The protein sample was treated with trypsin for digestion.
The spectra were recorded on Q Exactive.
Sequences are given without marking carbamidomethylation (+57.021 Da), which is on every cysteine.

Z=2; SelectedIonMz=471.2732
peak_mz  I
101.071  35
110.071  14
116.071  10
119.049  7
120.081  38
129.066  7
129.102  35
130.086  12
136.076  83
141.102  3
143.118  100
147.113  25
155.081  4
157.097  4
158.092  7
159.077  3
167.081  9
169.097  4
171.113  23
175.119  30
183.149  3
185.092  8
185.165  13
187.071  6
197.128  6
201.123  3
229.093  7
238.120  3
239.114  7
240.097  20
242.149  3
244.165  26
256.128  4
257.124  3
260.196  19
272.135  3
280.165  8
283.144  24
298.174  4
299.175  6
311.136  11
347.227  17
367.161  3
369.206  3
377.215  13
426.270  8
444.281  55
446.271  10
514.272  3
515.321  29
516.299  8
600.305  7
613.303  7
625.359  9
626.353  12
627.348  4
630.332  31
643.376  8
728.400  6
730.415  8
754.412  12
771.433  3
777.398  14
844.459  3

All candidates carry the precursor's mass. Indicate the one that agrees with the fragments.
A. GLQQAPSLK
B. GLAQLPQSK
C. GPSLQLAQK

A, namely GLQQAPSLK. Count the b and y ions that match: 9 for A, 4 for B and 2 for C.

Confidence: confident, 99%
Assignments:
  147.113 y1+
  260.196 y2+
  347.227 y3+
  444.281 y4+
  515.321 y5+
  643.376 y6+
  771.433 y7+
  171.113 b2+
  299.175 b3+
  129.102 y1-H2O+
  130.086 y1-NH3+
  426.270 y4-H2O+
  625.359 y6-H2O+
  626.353 y6-NH3+
  754.412 y7-NH3+
  377.215 y7-H2O++
  143.118 a2+
  238.120 internal-APS-H2O
  256.128 internal-APS
  280.165 internal-PSL-H2O
  298.174 internal-PSL
  101.071 imm Q